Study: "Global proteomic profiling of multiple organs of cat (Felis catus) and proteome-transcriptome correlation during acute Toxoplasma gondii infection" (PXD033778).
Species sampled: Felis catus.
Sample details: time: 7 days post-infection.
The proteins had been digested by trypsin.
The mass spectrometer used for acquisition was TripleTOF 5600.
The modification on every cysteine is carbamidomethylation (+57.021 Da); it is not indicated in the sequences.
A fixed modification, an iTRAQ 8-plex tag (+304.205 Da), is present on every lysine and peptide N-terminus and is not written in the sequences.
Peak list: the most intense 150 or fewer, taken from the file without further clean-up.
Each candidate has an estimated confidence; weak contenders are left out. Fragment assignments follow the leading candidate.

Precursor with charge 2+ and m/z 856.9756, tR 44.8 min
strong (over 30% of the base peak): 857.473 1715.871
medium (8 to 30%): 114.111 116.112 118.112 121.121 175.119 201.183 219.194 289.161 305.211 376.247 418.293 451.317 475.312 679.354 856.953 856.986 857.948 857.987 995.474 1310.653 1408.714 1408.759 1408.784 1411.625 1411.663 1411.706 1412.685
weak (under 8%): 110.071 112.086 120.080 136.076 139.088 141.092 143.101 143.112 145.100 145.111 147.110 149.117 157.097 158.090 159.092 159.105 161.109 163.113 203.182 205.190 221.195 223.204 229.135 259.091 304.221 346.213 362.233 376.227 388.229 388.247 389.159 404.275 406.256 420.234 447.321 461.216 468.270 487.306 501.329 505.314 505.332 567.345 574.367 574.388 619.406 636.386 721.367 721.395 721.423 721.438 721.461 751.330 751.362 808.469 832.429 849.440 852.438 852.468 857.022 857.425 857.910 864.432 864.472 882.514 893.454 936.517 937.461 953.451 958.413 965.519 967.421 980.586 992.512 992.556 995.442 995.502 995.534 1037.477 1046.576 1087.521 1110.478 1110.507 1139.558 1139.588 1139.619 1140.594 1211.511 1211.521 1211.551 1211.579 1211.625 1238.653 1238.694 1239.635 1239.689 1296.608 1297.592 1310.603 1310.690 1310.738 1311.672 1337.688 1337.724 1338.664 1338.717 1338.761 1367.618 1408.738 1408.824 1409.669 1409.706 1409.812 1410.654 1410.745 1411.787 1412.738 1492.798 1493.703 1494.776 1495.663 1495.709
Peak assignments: R-NH3 immonium 112.086 | reporter 114.111 | reporter 116.112 | reporter 118.112 | reporter 121.121 | y1-NH3 158.090 | y1 175.119 | whole tag 305.211 | b1 376.247 | a2 447.321 | b3 574.388 | y6 679.354 | b4 721.461 | p++ 856.986 | y8 893.454 | y9 992.512 | y10 1139.588 | y10 13C 1140.594 | y11 1238.653 | y12 1337.724 | y12 13C 1338.717
Possible peptides:
1. AVVFVVDSAAFQR: 0.90
Chemical formula: C72[13C]7H125N20[15N]O21; Precursor error: -11.5 ppm; Explained intensity: 25%; Bonds covered: 7 of 12; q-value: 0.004; Protein: Signal recognition particle receptor subunit beta (SRPRB, A0ABI7XYM7); Residues: 163-175; Species: Felis catus